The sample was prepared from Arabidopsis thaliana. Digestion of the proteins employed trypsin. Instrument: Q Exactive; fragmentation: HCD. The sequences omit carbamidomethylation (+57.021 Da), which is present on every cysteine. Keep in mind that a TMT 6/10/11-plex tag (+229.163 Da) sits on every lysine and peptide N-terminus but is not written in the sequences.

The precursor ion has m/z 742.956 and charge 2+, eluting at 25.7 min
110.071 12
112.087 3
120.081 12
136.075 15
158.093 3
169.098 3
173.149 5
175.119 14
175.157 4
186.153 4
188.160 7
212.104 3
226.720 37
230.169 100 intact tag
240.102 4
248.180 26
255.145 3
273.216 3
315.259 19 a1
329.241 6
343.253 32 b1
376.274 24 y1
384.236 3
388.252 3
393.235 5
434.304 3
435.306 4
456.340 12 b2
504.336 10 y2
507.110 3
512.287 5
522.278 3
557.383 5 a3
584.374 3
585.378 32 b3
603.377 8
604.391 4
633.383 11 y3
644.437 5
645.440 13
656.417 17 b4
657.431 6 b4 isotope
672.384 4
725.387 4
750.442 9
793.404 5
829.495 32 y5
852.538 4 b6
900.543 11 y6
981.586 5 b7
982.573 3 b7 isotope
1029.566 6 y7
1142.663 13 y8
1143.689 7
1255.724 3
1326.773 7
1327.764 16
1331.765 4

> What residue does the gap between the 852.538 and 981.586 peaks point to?
They sit 129.048 apart, and that matches glutamate (E) (residue mass 129.043).

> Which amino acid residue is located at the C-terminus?
Lysine, K.

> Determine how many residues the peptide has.
The peptide is 9 residues long.

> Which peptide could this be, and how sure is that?
ILEAPVEQK, very high, 99%

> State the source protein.
Polyadenylation and cleavage factor homolog 4 (PCFS4, Q0WPF2), residues 109 to 117.

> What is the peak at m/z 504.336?
At m/z 504.336: y2, corresponding to the last 2 residues (QK), charge 1+.

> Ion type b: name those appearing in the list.
b1, b2, b3, b4, b6 and b7.